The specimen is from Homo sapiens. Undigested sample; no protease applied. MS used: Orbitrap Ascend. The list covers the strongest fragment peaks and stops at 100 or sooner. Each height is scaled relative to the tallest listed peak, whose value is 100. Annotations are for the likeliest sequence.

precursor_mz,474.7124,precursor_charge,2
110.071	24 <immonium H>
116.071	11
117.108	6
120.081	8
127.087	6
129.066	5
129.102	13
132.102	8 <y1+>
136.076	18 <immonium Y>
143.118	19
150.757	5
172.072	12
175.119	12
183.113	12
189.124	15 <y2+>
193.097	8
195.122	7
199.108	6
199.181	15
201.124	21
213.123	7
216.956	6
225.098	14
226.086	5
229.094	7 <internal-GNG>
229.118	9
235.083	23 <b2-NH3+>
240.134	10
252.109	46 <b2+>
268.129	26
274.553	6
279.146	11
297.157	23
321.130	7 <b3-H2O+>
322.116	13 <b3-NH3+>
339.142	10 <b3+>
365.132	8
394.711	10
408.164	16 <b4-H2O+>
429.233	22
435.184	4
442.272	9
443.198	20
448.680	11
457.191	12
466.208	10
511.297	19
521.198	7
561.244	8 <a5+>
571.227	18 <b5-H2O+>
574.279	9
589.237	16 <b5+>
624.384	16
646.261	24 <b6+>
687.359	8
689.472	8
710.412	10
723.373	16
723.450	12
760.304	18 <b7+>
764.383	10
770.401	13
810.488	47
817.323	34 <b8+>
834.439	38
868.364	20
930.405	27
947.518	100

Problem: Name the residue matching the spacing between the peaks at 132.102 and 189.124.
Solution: The gap is 57.022, which matches glycine (G), residue mass 57.021.

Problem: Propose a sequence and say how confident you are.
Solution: NHSSYGNGI
Estimated probability: 0.99

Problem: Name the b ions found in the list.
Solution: b2, b3, b5, b6, b7 and b8.

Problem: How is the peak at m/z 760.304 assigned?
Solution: Peak at m/z 760.304, assigned b7+: the first 7 residues (NHSSYGN), charge 1+.

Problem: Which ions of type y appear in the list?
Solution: y1 and y2.

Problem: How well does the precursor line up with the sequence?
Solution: m/z calculated: 474.7121. Resulting error: +0.6 ppm.